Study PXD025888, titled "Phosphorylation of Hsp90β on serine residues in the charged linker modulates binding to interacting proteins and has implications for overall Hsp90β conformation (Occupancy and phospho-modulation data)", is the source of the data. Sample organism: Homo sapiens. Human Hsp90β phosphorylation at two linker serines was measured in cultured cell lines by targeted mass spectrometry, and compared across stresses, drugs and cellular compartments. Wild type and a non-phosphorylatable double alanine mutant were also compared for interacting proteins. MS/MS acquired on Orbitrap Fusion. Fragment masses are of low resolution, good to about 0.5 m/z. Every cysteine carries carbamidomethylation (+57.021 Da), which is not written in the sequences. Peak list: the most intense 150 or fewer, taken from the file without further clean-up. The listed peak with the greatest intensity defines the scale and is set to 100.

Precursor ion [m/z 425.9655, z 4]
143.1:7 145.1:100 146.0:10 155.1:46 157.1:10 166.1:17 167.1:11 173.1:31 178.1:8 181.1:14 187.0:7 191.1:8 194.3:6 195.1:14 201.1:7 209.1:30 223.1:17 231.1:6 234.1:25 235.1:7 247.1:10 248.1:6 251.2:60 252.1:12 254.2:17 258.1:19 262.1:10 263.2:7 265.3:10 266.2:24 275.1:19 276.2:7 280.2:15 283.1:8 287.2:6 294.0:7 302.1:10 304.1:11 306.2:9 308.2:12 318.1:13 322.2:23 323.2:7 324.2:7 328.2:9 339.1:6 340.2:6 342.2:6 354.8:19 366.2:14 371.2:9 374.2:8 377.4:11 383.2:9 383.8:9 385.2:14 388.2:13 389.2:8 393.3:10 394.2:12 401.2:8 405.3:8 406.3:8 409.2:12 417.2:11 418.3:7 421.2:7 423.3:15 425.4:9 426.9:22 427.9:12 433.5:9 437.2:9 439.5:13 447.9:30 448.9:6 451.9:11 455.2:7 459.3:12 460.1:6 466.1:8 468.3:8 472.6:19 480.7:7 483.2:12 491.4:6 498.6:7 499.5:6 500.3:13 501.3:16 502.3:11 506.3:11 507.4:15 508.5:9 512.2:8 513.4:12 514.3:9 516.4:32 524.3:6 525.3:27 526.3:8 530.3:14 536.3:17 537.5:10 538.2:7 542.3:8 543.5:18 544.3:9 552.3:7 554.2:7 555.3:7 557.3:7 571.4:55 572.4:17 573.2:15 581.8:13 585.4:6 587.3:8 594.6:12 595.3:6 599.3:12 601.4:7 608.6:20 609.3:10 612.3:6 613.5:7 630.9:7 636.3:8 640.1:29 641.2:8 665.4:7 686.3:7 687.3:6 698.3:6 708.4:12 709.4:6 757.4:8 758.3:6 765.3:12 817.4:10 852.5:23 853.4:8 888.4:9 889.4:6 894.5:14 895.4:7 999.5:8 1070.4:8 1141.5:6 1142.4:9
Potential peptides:
#1 TALHHAAFSGHGEMVK[Label:13C(6)15N(2)], probability 0.99
Modified residues: a heavy SILAC label on K16
Formula: C68[13C]6H113N21[15N]2O21S
Monoisotopic mass: 1699.8344 Da
Explained intensity: 24%
Measured neutral mass: 1699.833 Da
Peak annotations: 145.1 a2, 155.1 y1, 173.1 b2, 254.2 y2, 385.2 y3, 405.3 b4-H2O, 423.3 b4, 500.3 y9++, 514.3 y4, 516.4 b15+++, 542.3 b5-H2O, 571.4 y5 or y11++, 594.6 b12++, 640.1 y12++, 708.4 y6, 709.4 y6 iso1, 852.5 y8, 853.4 y8 iso1, 999.5 y9, 1141.5 y11